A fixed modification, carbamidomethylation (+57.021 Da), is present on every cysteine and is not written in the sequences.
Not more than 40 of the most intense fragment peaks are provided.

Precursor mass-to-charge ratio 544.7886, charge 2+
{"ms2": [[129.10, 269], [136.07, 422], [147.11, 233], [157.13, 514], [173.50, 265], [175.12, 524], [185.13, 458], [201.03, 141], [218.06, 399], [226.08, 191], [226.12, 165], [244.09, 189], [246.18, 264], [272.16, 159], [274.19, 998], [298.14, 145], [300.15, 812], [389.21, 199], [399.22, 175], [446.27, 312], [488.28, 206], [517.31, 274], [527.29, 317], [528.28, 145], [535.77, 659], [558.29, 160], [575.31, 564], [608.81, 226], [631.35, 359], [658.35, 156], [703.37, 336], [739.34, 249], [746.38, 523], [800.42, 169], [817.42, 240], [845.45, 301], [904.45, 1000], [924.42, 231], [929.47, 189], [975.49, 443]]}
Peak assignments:
- 175.12: y1
- 274.19: y2
- 389.21: y3
- 488.28: y4
- 575.31: y5
- 703.37: y6
- 817.42: y7
- 904.45: y8
- 975.49: y9
- 185.13: b2
- 272.16: b3
- 558.29: y5-NH3
- 157.13: a2
Best candidate: IASNQSVDVR (firm, 99%)
Chemical formula: C44H77N15O17
Mass error: +0.4 ppm
Explained intensity: 43%
Cleavages seen: 9 of 9
Residues whose order the peaks leave open: none
Likely also present: QDVDNASLAR/2 at m/z 544.77, with b2 244.09, y4 446.27, y5 517.31, y6 631.35, y7 746.38, y8 845.45

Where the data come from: Species: Mus musculus. Digested with trypsin. Note that the data were acquired on Orbitrap Fusion Lumos with HCD fragmentation.